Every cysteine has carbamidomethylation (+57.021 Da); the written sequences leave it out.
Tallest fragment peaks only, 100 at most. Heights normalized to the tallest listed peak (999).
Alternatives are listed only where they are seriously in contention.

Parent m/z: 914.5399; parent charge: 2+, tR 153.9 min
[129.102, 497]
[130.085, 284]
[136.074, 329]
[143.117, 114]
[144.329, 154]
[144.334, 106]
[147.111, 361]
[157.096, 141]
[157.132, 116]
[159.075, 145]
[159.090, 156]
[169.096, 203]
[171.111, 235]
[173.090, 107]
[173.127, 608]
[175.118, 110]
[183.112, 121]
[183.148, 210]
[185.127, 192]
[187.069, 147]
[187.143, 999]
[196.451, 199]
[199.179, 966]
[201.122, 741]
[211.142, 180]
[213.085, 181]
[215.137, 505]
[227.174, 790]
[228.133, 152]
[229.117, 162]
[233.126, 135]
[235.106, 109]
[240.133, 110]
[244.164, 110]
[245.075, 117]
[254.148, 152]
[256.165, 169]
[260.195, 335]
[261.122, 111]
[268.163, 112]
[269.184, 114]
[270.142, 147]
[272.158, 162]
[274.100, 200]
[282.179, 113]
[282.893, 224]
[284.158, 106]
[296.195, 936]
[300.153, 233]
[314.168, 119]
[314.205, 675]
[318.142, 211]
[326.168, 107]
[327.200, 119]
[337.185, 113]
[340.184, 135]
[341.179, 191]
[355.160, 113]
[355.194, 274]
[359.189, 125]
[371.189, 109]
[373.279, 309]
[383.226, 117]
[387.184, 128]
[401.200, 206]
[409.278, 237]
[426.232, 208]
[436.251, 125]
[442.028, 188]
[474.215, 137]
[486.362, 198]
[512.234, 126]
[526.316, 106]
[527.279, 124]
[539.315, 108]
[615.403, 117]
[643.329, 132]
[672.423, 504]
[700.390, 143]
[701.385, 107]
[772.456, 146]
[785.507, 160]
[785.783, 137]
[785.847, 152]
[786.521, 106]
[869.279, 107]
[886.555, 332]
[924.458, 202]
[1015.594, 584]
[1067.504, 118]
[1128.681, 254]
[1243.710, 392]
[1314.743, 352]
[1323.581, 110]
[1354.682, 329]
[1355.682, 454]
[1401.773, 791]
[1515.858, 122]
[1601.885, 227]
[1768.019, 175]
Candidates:
#1 ILSISADIETIGEILLK, probability 0.99
Modified residues: none
Chemical formula: C83H146N18O27
Calculated mass: 1827.0605 Da
Precursor error: +2.6 ppm
Share of listed intensity explained: 45%
Bonds covered: 15 of 16
Protein's organism: Sparus aurata
Residues whose order the peaks leave open: none
Annotated peaks: y1-H2O+ at 129.102 | y1-NH3+ at 130.085 | y1+ at 147.111 | a2+ at 199.179 | b2+ at 227.174 | int(ISA-H2O) at 254.148 | y2+ at 260.195 | int(ISA) at 272.158 | int(SAD) at 274.100 | b3-H2O+ at 296.195 | int(ADI) at 300.153 | b3+ at 314.205 | int(SISA) at 359.189 | y3+ at 373.279 | int(ISAD) at 387.184 | int(ETIG) at 401.200 | b4-H2O+ at 409.278 | y4+ at 486.362 | y5+ at 615.403 | y6+ at 672.423 | b7+ at 700.390 | y13++ at 701.385 | y7+ at 785.507 | y8+ at 886.555 | y9+ at 1015.594 | y10+ at 1128.681 | y11+ at 1243.710 | y12+ at 1314.743 | y13+ at 1401.773 | y15+ at 1601.885

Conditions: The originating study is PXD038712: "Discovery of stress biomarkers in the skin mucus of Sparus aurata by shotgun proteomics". The biological material was derived from Sparus aurata. Conditions of this sample: material: skin mucus; treatment: repeated net-handling. Digest: trypsin. Measured on Q Exactive.